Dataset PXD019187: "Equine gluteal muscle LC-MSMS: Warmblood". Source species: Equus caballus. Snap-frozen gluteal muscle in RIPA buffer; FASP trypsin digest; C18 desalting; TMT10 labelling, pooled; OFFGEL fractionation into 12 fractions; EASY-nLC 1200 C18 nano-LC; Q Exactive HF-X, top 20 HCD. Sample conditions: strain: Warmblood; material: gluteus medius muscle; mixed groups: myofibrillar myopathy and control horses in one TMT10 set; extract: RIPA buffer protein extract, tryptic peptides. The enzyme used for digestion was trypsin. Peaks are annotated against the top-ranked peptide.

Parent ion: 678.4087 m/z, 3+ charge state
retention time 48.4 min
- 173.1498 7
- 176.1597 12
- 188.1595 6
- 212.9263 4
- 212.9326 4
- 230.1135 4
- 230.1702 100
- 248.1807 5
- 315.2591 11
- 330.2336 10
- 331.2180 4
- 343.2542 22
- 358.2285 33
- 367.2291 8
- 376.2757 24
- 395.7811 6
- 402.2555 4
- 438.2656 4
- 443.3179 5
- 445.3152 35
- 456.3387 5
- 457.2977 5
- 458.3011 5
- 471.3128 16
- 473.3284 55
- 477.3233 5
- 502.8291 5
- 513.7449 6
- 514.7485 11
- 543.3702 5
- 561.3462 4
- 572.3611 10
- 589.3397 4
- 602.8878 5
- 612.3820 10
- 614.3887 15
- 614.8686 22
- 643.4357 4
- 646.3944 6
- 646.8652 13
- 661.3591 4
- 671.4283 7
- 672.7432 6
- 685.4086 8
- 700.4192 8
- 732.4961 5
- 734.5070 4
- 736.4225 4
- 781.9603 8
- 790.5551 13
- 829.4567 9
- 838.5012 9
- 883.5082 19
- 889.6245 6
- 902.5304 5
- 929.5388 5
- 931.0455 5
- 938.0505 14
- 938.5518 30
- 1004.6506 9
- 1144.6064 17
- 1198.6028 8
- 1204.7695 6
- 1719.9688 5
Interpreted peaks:
376.2757: y1 +K(tmt)
790.5551: y3 +GK(tmt)
395.7811: y3²⁺
889.6245: y4 +V
445.3152: y4²⁺
1004.6506: y5 +D
502.8291: y5²⁺
1204.7695: y7 +TV
602.8878: y7²⁺
781.9603: y10²⁺ +TQE
838.5012: y11²⁺ +I
358.2285: b1 +(tmt)-Q
471.3128: b2 +I
572.3611: b3 +T
700.4192: b4 +Q
829.4567: b5 +E
1144.6064: b8 +TVD
330.2336: a1
443.3179: a2
672.7432: precursor-NH3³⁺
230.1702: cleaved tag
Top candidate: (tmt)-QITQETVDVGK(tmt)K(tmt) - 99%
PTMs: a TMT 6/10/11-plex tag on the N-terminus, a TMT 6/10/11-plex tag on K11 and a TMT 6/10/11-plex tag on K12
Chemical formula: C81[13C]12H160N19[15N]3O27
Precursor mass error: -4.6 ppm
From protein: Titin (TTN, A0A5F5PKC5)
Position in protein: 546-557
Protein's organism: Equus caballus
Order taken from the database: T6-V7, G10-K11
Probable co-eluting peptide: (tmt)-IISQPDPK(tmt)/2 at m/z 678.41, with b2 456.3387, y2 473.3284, b3 543.3702, b4 671.4283, y4 685.4086, b6 883.5082